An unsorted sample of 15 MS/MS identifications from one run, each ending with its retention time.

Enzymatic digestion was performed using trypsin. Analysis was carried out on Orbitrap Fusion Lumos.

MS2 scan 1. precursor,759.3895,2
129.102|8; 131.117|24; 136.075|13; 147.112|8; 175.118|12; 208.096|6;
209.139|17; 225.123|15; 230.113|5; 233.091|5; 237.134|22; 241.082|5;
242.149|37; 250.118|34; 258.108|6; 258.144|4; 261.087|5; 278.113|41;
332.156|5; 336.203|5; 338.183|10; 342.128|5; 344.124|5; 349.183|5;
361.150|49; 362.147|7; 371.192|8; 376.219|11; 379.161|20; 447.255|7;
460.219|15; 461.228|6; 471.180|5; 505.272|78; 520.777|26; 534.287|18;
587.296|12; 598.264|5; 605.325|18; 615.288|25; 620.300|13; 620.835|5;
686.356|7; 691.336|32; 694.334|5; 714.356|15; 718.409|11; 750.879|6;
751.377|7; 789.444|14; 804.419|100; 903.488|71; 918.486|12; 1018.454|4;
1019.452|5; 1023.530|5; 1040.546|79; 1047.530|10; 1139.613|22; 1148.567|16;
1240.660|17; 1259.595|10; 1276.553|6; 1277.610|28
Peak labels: 175.118 (y1 +R), 349.183 (y3 +SS), 505.272 (y5 +GV), 620.300 (y6 +D), 691.336 (y7 +A), 804.419 (y8 +L), 903.488 (y9 +V), 1040.546 (y10 +H), 520.777 (y10²⁺), 1139.613 (y11 +V), 1240.660 (y12 +T), 620.835 (y12²⁺), 278.113 (b2 +NY), 379.161 (b3 +T), 615.288 (b5 +VH), 714.356 (b6 +V), 332.156 (y3-NH3), 1023.530 (y10-NH3), 261.087 (b2-NH3), 361.150 (b3-H2O), 460.219 (b4-H2O), 598.264 (b5-NH3), 250.118 (a2), 587.296 (a5), 750.879 (precursor-NH3²⁺), 209.139 (VH-CO internal), 237.134 (VH internal), 336.203 (VHV internal), 338.183 (TVH internal), 136.075 (immonium Y), 751.377 (precursor-NH3²⁺ iso1)
ID: NYTVHVLADGVSSR
Confidence: almost certain
tR = 34.0 min

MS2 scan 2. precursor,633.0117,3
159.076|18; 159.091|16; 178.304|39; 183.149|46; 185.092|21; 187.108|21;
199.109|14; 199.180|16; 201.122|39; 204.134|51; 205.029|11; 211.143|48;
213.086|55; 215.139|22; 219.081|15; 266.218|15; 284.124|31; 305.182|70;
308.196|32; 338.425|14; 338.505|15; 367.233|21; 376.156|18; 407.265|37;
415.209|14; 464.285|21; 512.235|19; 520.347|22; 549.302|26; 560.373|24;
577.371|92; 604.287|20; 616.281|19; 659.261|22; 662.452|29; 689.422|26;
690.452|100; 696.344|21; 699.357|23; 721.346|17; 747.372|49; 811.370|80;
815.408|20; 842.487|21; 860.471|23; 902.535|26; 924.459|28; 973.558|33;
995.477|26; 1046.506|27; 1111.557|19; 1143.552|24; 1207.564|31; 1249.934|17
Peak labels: 204.134 (y2 +GK), 305.182 (y3 +T), 549.302 (y5 +ML), 696.344 (y6 +M[+15.9949]), 811.370 (y7 +D), 924.459 (y8 +L), 995.477 (y9 +A), 1207.564 (y11 +PD), 604.287 (y11²⁺), 211.143 (b2 +LP), 308.196 (b3 +P), 520.347 (b5 +LV), 577.371 (b6 +G), 690.452 (b7 +L), 902.535 (b9 +PD), 973.558 (b10 +A), 187.108 (y2-NH3), 201.122 (y4-NH3²⁺), 747.372 (y7-CH4SO), 183.149 (a2), 159.076 (TG internal), 185.092 (PD-CO internal), 213.086 (PD internal), 215.139 (LT internal), 284.124 (PDA internal), 367.233 (PLVG internal), 376.156 (LDM[+15.9949] internal), 407.265 (PPLV internal), 464.285 (PPLVG internal), 512.235 (PDALD internal)
ID: LPPLVGLPDALDM[+15.9949]MLTGK
Confidence: highly likely
Other contenders: LPPLVGLPDALDMM[+15.9949]LTGK (less likely)
tR = 71.0 min

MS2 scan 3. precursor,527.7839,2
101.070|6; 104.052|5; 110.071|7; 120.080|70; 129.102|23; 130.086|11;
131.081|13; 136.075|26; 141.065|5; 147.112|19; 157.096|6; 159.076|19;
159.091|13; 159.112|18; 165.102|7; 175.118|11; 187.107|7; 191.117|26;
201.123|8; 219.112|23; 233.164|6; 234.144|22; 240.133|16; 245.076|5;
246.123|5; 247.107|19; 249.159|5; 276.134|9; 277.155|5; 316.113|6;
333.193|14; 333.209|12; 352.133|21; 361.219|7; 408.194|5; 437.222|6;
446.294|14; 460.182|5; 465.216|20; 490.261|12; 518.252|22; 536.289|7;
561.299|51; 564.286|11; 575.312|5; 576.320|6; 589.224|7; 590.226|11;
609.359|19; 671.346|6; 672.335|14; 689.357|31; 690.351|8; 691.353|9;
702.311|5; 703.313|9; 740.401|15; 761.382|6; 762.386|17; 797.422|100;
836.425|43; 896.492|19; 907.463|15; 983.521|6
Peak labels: 147.112 (y1 +K), 234.144 (y2 +S), 333.209 (y3 +V), 446.294 (y4 +L), 609.359 (y5 +Y), 740.401 (y6 +M), 797.422 (y7 +G), 896.492 (y8 +V), 983.521 (y9 +S), 159.076 (b2 +AS), 129.102 (y1-H2O), 130.086 (y1-NH3), 141.065 (b2-H2O), 240.133 (b3-H2O), 131.081 (a2), 352.133 (GMY internal), 408.194 (MYL internal), 465.216 (GMYL internal), 104.052 (immonium M), 136.075 (immonium Y)
ID: ASVGMYLVSK
Confidence: almost certain
Probable co-eluting peptide: FAFQAEVSR (2+), giving 175.118 (y1), 219.112 (b2), 361.219 (y3), 490.261 (y4), 561.299 (y5), 689.357 (y6), 836.425 (y7), 907.463 (y8)
tR = 38.0 min

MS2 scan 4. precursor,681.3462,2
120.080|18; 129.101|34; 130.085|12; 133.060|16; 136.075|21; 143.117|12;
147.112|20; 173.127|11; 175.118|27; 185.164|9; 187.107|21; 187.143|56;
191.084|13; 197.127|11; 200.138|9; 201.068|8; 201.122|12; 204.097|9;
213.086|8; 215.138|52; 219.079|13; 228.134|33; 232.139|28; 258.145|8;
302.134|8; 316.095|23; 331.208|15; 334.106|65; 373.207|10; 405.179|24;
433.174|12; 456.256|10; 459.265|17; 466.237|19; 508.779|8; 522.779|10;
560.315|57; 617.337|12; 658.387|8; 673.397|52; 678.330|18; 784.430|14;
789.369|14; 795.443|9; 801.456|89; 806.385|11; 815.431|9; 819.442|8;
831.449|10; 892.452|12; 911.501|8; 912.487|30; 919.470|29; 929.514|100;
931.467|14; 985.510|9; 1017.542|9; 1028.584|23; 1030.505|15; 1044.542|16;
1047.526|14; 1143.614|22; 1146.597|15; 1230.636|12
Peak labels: 175.118 (y1 +R), 232.139 (y2 +G), 331.208 (y3 +V), 459.265 (y4 +Q), 560.315 (y5 +T), 673.397 (y6 +L), 801.456 (y7 +Q), 929.514 (y8 +Q), 1028.584 (y9 +V), 1143.614 (y10 +D), 1230.636 (y11 +S), 219.079 (b2 +MS), 334.106 (b3 +D), 433.174 (b4 +V), 784.430 (y7-NH3), 911.501 (y8-H2O), 912.487 (y8-NH3), 456.256 (y8-H2O²⁺), 201.068 (b2-H2O), 316.095 (b3-H2O), 191.084 (a2), 405.179 (a4), 187.143 (LT-CO internal), 197.127 (LT-H2O internal), 200.138 (VQ-CO internal), 215.138 (LT internal), 228.134 (VQ internal), 302.134 (SDV internal)
ID: MSDVQQLTQVGR
Confidence: almost certain
tR = 37.4 min

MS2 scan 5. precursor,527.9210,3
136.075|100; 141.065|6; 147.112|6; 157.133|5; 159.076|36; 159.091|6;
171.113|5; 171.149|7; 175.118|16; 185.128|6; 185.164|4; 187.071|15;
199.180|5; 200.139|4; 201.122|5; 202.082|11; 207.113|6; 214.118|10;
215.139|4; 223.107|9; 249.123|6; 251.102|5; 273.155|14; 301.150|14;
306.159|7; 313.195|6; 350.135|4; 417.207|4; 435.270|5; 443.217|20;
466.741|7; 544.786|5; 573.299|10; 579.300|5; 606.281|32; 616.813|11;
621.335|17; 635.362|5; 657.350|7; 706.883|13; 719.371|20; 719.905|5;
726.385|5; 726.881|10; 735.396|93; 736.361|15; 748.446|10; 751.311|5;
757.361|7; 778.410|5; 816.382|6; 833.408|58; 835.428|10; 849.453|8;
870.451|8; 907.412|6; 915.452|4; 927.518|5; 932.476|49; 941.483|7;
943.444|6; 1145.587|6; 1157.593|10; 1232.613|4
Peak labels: 175.118 (y1 +R), 306.159 (y2 +M), 443.217 (y3 +H), 606.281 (y4 +Y), 719.371 (y5 +L), 833.408 (y6 +N), 417.207 (y6²⁺), 932.476 (y7 +V), 466.741 (y7²⁺), 544.786 (y9²⁺ +GV), 1145.587 (y10 +G), 573.299 (y10²⁺), 1232.613 (y11 +S), 616.813 (y11²⁺), 187.071 (b2 +DA), 350.135 (b3 +Y), 816.382 (y6-NH3), 915.452 (y7-NH3), 159.076 (a2), 202.082 (SGG internal), 214.118 (VN internal), 223.107 (YS-CO internal), 251.102 (YS internal), 301.150 (SGGV internal), 136.075 (immonium Y)
ID: DAYSGGVVNLYHMR
Confidence: almost certain
tR = 42.5 min

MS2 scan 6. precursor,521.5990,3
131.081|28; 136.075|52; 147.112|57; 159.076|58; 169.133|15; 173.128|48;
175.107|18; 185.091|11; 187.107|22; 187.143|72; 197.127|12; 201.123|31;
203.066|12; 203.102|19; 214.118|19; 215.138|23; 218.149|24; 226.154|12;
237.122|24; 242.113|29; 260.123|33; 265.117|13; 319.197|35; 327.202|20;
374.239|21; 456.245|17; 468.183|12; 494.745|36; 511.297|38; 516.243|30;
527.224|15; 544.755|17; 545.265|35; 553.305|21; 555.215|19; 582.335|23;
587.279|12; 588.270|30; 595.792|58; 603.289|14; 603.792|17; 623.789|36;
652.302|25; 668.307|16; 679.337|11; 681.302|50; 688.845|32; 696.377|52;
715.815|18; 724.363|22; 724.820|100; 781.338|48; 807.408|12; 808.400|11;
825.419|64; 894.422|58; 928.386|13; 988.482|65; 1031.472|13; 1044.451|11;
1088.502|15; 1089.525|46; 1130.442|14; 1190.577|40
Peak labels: 147.112 (y1 +K), 374.239 (y3 +NL), 511.297 (y4 +H), 582.335 (y5 +A), 696.377 (y6 +N), 825.419 (y7 +E), 988.482 (y8 +Y), 494.745 (y8²⁺), 1089.525 (y9 +T), 545.265 (y9²⁺), 1190.577 (y10 +T), 595.792 (y10²⁺), 159.076 (b2 +TG), 260.123 (b3 +T), 652.302 (b12²⁺), 807.408 (y7-H2O), 808.400 (y7-NH3), 587.279 (y10-NH3²⁺), 242.113 (b3-H2O), 456.245 (b5-H2O), 131.081 (a2), 175.107 (TT-CO internal), 185.091 (TT-H2O internal), 187.143 (TI-CO internal), 197.127 (TI-H2O internal), 203.102 (TT internal), 215.138 (TI internal), 237.122 (TY-CO internal), 265.117 (TY internal), 136.075 (immonium Y)
ID: TGTITTYENAHNLK
Confidence: almost certain
tR = 27.0 min

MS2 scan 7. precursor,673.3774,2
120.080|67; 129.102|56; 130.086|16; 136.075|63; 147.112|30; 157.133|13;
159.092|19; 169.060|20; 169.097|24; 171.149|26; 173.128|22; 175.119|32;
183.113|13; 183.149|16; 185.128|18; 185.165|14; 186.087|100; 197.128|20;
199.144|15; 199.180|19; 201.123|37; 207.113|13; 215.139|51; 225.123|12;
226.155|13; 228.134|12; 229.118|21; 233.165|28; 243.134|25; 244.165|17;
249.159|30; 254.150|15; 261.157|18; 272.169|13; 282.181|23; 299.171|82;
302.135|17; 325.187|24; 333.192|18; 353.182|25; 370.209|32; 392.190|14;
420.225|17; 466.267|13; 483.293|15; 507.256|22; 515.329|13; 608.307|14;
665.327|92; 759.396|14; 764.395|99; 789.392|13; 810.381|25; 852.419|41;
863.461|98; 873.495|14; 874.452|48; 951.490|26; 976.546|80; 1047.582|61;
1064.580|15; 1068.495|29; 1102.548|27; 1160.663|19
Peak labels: 147.112 (y1 +K), 333.192 (y2 +W), 420.225 (y3 +S), 507.256 (y4 +S), 608.307 (y5 +T), 665.327 (y6 +G), 764.395 (y7 +V), 863.461 (y8 +V), 976.546 (y9 +L), 1047.582 (y10 +A), 1160.663 (y11 +L), 186.087 (b2 +AN), 299.171 (b3 +L), 370.209 (b4 +A), 483.293 (b5 +L), 129.102 (y1-H2O), 130.086 (y1-NH3), 169.060 (b2-NH3), 353.182 (b4-NH3), 466.267 (b5-NH3), 157.133 (LA-CO internal), 171.149 (VV-CO internal), 185.128 (LA internal), 199.144 (VV internal), 228.134 (NL internal), 159.092 (immonium W)
ID: ANLALVVGTSSWK
Confidence: almost certain
tR = 48.0 min

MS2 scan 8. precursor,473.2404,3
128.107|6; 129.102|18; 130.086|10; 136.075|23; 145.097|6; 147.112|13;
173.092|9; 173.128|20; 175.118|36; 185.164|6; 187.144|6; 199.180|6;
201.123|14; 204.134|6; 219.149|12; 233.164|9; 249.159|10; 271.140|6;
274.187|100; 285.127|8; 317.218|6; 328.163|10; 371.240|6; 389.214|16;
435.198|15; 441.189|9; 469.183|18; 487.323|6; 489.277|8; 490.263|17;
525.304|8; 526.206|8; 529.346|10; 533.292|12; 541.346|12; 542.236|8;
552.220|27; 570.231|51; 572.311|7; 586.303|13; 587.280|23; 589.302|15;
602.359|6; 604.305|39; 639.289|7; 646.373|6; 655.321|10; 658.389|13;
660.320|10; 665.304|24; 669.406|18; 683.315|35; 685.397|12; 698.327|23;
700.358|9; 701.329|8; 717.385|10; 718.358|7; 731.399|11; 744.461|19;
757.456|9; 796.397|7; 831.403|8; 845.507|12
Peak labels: 175.118 (y1 +R), 274.187 (y2 +V), 389.214 (y3 +D), 490.263 (y4 +T), 604.305 (y5 +N), 717.385 (y6 +L), 701.329 (b6), 587.280 (y5-NH3), 700.358 (y6-NH3), 469.183 (b4-H2O), 570.231 (b5-H2O), 683.315 (b6-H2O), 796.397 (b7-H2O), 136.075 (immonium Y)
ID: EGYHTLLNTDVR
Confidence: almost certain
tR = 34.1 min

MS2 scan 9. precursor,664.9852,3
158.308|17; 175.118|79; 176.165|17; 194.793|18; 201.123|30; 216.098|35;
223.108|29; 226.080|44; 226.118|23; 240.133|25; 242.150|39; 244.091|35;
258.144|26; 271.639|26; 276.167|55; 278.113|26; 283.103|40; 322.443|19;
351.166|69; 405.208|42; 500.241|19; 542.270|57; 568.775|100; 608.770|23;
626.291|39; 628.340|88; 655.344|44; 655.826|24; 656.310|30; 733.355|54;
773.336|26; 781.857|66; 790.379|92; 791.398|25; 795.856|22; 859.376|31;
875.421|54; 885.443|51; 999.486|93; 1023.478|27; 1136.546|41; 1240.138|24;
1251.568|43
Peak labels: 175.118 (y1 +R), 276.167 (y2 +T), 405.208 (y3 +E), 542.270 (y4 +H), 271.639 (y4²⁺), 655.344 (y5 +L), 885.443 (y7 +TE), 999.486 (y8 +N), 500.241 (y8²⁺), 1136.546 (y9 +H), 568.775 (y9²⁺), 1251.568 (y10 +D), 626.291 (y10²⁺), 733.355 (y12²⁺ +TL), 790.379 (y13²⁺ +N), 875.421 (y15²⁺ +GL), 244.091 (b2 +EN), 859.376 (b15²⁺), 781.857 (y13-NH3²⁺), 226.080 (b2-H2O), 283.103 (b3-H2O), 216.098 (a2)
ID: ENGLNTLDHNTELHETR
Confidence: almost certain
tR = 29.2 min

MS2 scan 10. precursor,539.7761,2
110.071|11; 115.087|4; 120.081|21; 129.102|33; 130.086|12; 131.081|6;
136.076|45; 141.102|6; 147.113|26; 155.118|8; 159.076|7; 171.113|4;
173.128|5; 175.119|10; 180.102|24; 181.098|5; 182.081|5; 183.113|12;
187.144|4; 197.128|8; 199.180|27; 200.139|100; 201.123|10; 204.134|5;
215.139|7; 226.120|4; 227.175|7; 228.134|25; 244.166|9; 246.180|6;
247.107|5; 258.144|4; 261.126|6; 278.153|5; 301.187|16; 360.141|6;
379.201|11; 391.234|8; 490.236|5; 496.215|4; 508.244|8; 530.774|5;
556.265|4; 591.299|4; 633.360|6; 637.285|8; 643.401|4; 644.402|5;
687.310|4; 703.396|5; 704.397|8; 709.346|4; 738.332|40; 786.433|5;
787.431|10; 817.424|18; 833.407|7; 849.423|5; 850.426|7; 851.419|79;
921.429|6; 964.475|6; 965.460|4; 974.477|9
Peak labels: 147.113 (y1 +K), 278.153 (y2 +M), 379.201 (y3 +T), 508.244 (y4 +E), 637.285 (y5 +E), 738.332 (y6 +T), 851.419 (y7 +I), 228.134 (b2 +NI), 129.102 (y1-H2O), 130.086 (y1-NH3), 261.126 (y2-NH3), 490.236 (y4-H2O), 833.407 (y7-H2O), 200.139 (a2), 530.774 (precursor-H2O²⁺), 187.144 (IT-CO internal), 197.128 (IT-H2O internal), 199.180 (II-CO internal), 215.139 (IT internal), 227.175 (II internal), 360.141 (TEE internal)
ID: NIITEETMK
Confidence: almost certain
tR = 32.8 min

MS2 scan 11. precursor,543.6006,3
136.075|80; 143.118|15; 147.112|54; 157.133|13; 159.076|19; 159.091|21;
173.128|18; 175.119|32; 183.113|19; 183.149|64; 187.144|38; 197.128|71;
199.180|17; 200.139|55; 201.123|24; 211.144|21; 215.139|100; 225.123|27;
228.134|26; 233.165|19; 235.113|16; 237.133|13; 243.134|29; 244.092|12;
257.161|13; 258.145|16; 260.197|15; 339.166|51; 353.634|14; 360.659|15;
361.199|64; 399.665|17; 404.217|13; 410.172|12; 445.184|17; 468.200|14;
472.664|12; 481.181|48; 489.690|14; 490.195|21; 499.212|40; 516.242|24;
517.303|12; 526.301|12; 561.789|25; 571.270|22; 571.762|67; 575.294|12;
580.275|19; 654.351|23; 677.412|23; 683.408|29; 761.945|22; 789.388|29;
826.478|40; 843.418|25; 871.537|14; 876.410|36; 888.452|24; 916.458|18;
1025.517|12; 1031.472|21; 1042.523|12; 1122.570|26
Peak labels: 147.112 (y1 +K), 404.217 (y3 +EQ), 517.303 (y4 +L), 654.351 (y5 +H), 916.458 (y7 +FD), 1031.472 (y8 +D), 516.242 (y8²⁺), 580.275 (y9²⁺ +Q), 243.134 (b2 +EL), 257.161 (y2-H2O), 258.145 (y2-NH3), 571.270 (y9-H2O²⁺), 571.762 (y9-NH3²⁺), 225.123 (b2-H2O), 339.166 (b3-H2O), 215.139 (a2)
ID: ELNIQDFDHLEQK
Confidence: almost certain
tR = 45.1 min

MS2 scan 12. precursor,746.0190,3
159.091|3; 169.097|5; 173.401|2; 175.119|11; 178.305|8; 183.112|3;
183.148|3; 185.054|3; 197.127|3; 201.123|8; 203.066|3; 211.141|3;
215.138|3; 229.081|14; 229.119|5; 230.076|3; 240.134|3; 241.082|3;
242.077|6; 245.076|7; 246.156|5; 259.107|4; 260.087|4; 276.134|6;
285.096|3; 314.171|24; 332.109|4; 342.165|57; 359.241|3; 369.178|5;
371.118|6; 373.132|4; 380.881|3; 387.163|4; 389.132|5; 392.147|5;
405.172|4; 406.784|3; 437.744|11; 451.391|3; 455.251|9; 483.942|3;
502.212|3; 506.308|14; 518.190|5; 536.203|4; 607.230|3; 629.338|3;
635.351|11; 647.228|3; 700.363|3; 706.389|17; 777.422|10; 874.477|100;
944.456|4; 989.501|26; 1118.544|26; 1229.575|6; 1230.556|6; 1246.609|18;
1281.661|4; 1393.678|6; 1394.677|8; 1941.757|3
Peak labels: 175.119 (y1 +R), 246.156 (y2 +A), 359.241 (y3 +L), 506.308 (y4 +F), 635.351 (y5 +E), 706.389 (y6 +A), 777.422 (y7 +A), 874.477 (y8 +P), 437.744 (y8²⁺), 989.501 (y9 +D), 1118.544 (y10 +E), 1246.609 (y11 +Q), 1393.678 (y12 +F), 229.081 (b2 +[+42.0106]-AD), 342.165 (b3 +L), 455.251 (b4 +L), 1229.575 (y11-NH3), 314.171 (a3), 169.097 (PA internal), 185.054 (SD-H2O internal), 201.123 (DL-CO internal), 203.066 (SD internal), 229.119 (DL internal), 240.134 (PAA internal), 242.077 (GSD-H2O internal), 245.076 (DE internal), 260.087 (GSD internal), 276.134 (FQ internal), 332.109 (SDE internal), 369.178 (PAAE internal), 373.132 (QED internal), 389.132 (GSDE internal), 392.147 (DEF internal), 1394.677 (y12 iso1)
ID: [+42.0106]-ADLLGSDEFQEDPAAEFLAR
Confidence: almost certain
tR = 72.6 min

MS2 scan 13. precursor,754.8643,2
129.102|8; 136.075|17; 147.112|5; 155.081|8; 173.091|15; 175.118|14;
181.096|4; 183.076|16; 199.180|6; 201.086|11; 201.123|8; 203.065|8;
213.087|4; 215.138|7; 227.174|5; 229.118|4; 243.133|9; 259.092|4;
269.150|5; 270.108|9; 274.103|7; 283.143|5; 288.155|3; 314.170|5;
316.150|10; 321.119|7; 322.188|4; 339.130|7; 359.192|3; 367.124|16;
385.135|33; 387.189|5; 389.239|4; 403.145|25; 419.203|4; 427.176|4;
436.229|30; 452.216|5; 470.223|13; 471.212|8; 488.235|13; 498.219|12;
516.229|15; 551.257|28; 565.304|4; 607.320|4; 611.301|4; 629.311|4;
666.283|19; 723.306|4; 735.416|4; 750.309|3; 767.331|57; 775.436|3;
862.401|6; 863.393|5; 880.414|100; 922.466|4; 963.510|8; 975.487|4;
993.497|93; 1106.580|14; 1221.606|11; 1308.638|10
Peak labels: 175.118 (y1 +R), 322.188 (y2 +F), 436.229 (y3 +N), 551.257 (y4 +D), 666.283 (y5 +D), 767.331 (y6 +T), 880.414 (y7 +L), 993.497 (y8 +I), 1106.580 (y9 +I), 1221.606 (y10 +D), 1308.638 (y11 +S), 201.086 (b2 +EA), 403.145 (b4 +SD), 516.229 (b5 +I), 629.311 (b6 +I), 419.203 (y3-NH3), 750.309 (y6-NH3), 862.401 (y7-H2O), 863.393 (y7-NH3), 975.487 (y8-H2O), 183.076 (b2-H2O), 270.108 (b3-H2O), 385.135 (b4-H2O), 498.219 (b5-H2O), 173.091 (a2), 488.235 (a5), 199.180 (II-CO internal), 201.123 (DI-CO internal), 203.065 (SD internal), 215.138 (LT internal), 227.174 (II internal), 229.118 (DI internal), 274.103 (ASD internal), 316.150 (SDI internal), 387.189 (ASDI internal)
ID: EASDIILTDDNFR
Confidence: almost certain
tR = 47.2 min

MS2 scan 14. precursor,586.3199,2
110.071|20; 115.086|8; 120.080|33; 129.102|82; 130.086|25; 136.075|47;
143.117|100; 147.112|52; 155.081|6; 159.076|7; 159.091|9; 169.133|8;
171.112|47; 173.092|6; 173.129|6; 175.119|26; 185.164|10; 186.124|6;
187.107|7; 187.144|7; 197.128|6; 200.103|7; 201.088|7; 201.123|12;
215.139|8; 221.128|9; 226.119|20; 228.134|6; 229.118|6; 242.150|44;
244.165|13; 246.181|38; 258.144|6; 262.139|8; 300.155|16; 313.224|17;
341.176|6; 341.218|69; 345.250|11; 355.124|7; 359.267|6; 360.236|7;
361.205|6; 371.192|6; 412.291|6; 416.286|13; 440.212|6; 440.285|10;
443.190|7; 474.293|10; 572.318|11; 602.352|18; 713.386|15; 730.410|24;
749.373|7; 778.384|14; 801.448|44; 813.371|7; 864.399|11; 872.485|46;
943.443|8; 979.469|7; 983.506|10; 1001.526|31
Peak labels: 147.112 (y1 +K), 246.181 (y2 +V), 359.267 (y3 +L), 474.293 (y4 +D), 602.352 (y5 +Q), 730.410 (y6 +Q), 801.448 (y7 +A), 872.485 (y8 +A), 1001.526 (y9 +E), 171.112 (b2 +GI), 300.155 (b3 +E), 371.192 (b4 +A), 813.371 (b8), 129.102 (y1-H2O), 130.086 (y1-NH3), 713.386 (y6-NH3), 983.506 (y9-H2O), 143.117 (a2), 173.092 (EA-CO internal), 200.103 (AQ internal), 201.088 (EA internal), 201.123 (DL-CO internal), 229.118 (DL internal), 443.190 (AQQD internal)
ID: GIEAAQQDLVK
Confidence: almost certain
tR = 32.5 min

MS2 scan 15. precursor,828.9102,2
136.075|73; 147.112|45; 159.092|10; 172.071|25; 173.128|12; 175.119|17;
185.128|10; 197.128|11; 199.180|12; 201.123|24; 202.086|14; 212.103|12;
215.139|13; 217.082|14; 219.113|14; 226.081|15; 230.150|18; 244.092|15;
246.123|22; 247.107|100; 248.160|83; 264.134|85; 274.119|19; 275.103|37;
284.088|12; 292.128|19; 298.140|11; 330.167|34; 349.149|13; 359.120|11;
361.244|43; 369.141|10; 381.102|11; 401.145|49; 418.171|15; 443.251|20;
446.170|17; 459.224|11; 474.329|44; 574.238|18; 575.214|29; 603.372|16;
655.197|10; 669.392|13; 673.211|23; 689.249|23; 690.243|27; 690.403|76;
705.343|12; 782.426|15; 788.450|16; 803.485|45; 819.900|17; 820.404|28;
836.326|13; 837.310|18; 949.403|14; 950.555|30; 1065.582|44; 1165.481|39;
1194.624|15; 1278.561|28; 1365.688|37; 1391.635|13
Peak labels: 147.112 (y1 +K), 248.160 (y2 +T), 361.244 (y3 +I), 474.329 (y4 +L), 603.372 (y5 +E), 690.403 (y6 +S), 803.485 (y7 +L), 950.555 (y8 +F), 1065.582 (y9 +D), 1194.624 (y10 +E), 1365.688 (y12 +GN), 292.128 (b2 +QY), 349.149 (b3 +G), 230.150 (y2-H2O), 274.119 (b2-H2O), 275.103 (b2-NH3), 446.170 (b4-NH3), 575.214 (b5-NH3), 689.249 (b6-H2O), 836.326 (b7-H2O), 837.310 (b7-NH3), 949.403 (b8-H2O), 1165.481 (b10-H2O), 1278.561 (b11-H2O), 1391.635 (b12-H2O), 264.134 (a2), 819.900 (precursor-H2O²⁺), 172.071 (GN internal), 173.128 (LS-CO internal), 197.128 (IT-H2O internal), 201.123 (LS internal), 215.139 (IT internal), 217.082 (SE internal), 226.081 (NE-H2O internal), 244.092 (NE internal), 330.167 (LSE internal), 359.120 (NED internal), 443.251 (LSEL internal), 136.075 (immonium Y), 820.404 (precursor-H2O²⁺ iso1)
ID: QYGNEDFLSELITK
Confidence: almost certain
tR = 59.7 min